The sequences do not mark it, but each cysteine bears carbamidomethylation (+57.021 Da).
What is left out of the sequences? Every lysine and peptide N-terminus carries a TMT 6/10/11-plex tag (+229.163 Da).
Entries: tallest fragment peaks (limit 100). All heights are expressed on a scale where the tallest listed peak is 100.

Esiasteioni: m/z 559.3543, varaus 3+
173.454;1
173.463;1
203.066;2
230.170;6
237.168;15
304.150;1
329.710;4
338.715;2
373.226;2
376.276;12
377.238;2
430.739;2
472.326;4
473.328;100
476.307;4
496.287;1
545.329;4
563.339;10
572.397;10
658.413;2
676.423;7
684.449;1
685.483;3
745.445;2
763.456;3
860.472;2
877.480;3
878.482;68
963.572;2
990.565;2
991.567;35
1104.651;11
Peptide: FVSISDLLVPK
ID confidence: firm, 99%
Formula: C74[13C]8H136N14[15N]2O20
Theoretical neutral mass: 1675.0326 Da
Precursor mass error: +5.1 ppm
Backbone bonds with an ion: 10 of 10
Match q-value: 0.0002
Taxon: Homo sapiens
Order not shown by the fragments: none
Labelled peaks: y1 376.276; y2 473.328; y2^2 237.168; y3 572.397; y4 685.483; b1 377.238; b2 476.307; b3 563.339; b4 676.423; b5 763.456; b6 878.482; b7 991.567; b8 1104.651; b3-18 545.329; b4-18 658.413; b5-18 745.445; b6-18 860.472; a7 963.572; SD internal 203.066; tag ion 230.170

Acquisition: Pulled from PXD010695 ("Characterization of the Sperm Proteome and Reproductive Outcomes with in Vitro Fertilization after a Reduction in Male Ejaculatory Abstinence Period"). Derived from Homo sapiens. Digested with trypsin. Acquisition details: instrument Orbitrap Fusion, fragmentation HCD.